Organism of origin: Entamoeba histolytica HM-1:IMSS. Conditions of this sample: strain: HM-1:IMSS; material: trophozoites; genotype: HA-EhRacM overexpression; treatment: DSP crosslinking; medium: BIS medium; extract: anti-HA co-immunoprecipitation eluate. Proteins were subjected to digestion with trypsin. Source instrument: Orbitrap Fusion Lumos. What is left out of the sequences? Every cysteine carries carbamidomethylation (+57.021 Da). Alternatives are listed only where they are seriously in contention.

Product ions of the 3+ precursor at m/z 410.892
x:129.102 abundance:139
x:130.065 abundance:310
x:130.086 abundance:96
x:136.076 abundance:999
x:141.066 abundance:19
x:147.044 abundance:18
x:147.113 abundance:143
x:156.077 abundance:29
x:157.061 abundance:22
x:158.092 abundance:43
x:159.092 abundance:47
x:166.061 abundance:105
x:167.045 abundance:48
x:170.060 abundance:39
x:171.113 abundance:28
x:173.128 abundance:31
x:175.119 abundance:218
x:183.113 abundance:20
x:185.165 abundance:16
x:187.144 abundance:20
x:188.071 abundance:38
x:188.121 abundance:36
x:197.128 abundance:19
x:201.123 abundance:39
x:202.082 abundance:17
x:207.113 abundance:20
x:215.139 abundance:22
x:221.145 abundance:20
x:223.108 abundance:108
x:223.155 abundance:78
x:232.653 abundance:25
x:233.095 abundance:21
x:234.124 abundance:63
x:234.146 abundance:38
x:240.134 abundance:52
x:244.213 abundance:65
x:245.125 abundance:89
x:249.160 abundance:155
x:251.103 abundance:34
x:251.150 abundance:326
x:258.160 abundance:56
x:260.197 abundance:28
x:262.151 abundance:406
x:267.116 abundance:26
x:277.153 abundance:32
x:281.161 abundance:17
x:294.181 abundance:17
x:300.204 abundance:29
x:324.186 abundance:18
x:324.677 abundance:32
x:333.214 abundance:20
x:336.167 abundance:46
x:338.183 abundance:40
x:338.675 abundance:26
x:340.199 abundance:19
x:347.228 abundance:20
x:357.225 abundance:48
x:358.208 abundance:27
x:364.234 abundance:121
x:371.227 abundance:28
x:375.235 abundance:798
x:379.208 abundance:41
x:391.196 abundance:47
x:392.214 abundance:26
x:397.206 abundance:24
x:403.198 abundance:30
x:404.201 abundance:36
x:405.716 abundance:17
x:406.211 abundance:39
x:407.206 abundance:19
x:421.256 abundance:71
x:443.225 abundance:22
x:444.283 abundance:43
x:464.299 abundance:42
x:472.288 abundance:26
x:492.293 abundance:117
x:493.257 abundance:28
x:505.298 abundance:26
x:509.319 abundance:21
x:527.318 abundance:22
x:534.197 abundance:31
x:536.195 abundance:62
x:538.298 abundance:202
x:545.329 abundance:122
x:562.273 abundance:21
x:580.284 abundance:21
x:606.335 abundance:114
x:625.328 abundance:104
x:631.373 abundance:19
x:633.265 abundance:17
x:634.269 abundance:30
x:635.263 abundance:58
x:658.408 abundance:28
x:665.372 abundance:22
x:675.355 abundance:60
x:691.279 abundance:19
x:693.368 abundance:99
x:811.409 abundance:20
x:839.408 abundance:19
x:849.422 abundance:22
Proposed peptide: IHIGANSYISR (very high, 99%)
Modified residues: none
Intensity explained: 64%
Bonds covered: 9 of 10
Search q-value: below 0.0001
Protein: DNA/RNA-binding protein Alba-like domain-containing protein (EHI_006070, C4M2P1)
Organism: Entamoeba histolytica
Measured neutral mass: 1229.654 Da
Order taken from the database: I1-H2
Identified fragments:
136.076	imm. Y
158.092	y1-NH3
171.113	int. IG
173.128	int. IS-CO
175.119	y1
183.113	int. IS-H2O
188.121	y3++
201.123	int. IS
202.082	int. NS
223.108	int. SY-CO
223.155	a2
245.125	y2-NH3
249.160	int. YI-CO
251.103	int. SY
251.150	b2
262.151	y2
277.153	int. YI
338.183	b7-H2O++
338.675	b7-NH3++
357.225	y3-H2O
358.208	y3-NH3
364.234	b3
375.235	y3
379.208	int. HIGA
421.256	b4
464.299	a5
492.293	b5
538.298	y4
606.335	b6
625.328	y5
665.372	a7
675.355	b7-H2O
693.368	b7
839.408	b8-NH3
849.422	y8-H2O